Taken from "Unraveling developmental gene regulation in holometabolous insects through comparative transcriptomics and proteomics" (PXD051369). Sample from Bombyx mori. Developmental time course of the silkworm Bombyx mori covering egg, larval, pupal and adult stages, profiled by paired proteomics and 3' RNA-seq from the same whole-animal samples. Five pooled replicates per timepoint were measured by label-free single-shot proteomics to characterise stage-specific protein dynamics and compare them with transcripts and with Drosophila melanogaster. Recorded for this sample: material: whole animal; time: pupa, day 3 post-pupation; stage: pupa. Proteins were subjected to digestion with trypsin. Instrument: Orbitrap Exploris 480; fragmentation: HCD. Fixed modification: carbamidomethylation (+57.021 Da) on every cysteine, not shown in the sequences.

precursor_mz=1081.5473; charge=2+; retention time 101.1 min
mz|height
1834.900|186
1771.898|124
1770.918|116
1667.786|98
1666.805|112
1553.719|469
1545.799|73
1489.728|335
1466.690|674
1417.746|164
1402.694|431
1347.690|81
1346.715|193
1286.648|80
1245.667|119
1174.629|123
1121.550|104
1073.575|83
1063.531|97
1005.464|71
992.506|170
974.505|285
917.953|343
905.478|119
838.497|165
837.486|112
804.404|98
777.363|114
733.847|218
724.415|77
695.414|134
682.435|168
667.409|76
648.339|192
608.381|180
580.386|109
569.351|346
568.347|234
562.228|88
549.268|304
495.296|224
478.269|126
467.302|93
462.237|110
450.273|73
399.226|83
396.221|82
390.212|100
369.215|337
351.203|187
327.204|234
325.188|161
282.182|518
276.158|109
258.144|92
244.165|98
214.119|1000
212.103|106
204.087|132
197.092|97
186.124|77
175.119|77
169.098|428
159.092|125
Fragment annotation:
* 214.119 = b2+
* 1466.690 = y13+
* 282.182 = int. LPA
* 1553.719 = y14+
* 1402.694 = y13-CH4SO+
* 169.098 = int. PA
* 917.953 = y17++
* 369.215 = int. PALS
* 1489.728 = y14-CH4SO+
* 549.268 = y4+
* 974.505 = y18++
* 327.204 = b3+
* 495.296 = b5+
* 733.847 = y13++
* 648.339 = y5+
* 1834.900 = y17+
* 608.381 = b6+
* 992.506 = y9+
* 325.188 = int. NLP
* 695.414 = b7+
* 478.269 = b5-NH3+
* 159.092 = imm(W)
* 905.478 = y8+
* 777.363 = y14++
* 1666.805 = y15+
* 462.237 = y3+
* 276.158 = y2+
* 580.386 = a6+
* 1121.550 = y10+
* 197.092 = b2-NH3+
* 467.302 = a5+
* 258.144 = y2-H2O+
* 399.226 = int. LSPT
* 186.124 = a2+
First choice: VNLPALSPTM[Oxidation]ESGSIVSWEK via the M+1 peak (prob. 0.90)
Molecular formula: C95H153N23O32S | Theoretical neutral mass: 2160.0773 Da | Share of listed intensity explained: 69% | Bonds covered: 12 of 19 | Order not fixed by the main ion series: V1-N2, P4-A5, P8-M10, G13-I15, E19-K20